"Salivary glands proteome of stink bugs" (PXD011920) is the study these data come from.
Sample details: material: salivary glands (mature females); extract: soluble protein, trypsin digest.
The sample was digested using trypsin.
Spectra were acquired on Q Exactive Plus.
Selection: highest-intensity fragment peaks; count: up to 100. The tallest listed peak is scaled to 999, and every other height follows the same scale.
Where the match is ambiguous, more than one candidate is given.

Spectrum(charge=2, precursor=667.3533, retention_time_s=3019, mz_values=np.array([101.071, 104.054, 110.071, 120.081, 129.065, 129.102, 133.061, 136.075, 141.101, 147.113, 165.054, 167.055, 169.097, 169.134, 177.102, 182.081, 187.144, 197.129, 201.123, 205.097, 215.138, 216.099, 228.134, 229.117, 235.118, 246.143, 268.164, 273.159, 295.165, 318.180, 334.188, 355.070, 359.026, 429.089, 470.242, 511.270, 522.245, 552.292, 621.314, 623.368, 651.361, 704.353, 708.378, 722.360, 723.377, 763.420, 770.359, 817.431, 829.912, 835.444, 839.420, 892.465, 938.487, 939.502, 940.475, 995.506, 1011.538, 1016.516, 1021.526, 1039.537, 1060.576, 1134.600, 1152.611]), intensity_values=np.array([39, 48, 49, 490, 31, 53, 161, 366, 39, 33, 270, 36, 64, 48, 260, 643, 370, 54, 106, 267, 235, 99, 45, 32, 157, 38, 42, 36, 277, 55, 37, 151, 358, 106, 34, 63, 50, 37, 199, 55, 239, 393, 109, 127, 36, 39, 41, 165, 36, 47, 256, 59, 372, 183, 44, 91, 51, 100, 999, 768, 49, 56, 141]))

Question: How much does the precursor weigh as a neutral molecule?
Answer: The expression (m/z − 1.00728) × 2 evaluates to 1332.692 Da.

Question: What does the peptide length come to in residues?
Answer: 12 amino acid residues.

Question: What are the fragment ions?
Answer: 1021.526 -> b10-H2O, 1039.537 -> b10, 182.081 -> y1, 120.081 -> imm(F), 938.487 -> b9, 187.144 -> internal TI-CO, 136.075 -> imm(Y), 295.165 -> y2, 205.097 -> b2, 177.102 -> a2, 839.420 -> b8, 651.361 -> b6, 215.138 -> internal TI, 621.314 -> internal PHVGMV, 235.118 -> internal PH, 1152.611 -> b11, 708.378 -> b7, 201.123 -> internal VT, 1016.516 -> y9, 511.270 -> b10-H2O^2, 1134.600 -> b11-H2O, 318.180 -> b3, 623.368 -> a6, 197.129 -> internal TI-H2O, 1011.538 -> a10, 522.245 -> internal PHVGM, 110.071 -> imm(H), 104.054 -> imm(M), 552.292 -> b5, 334.188 -> internal PHV

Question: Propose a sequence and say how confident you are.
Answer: GFLPHVGMVTIY 0.99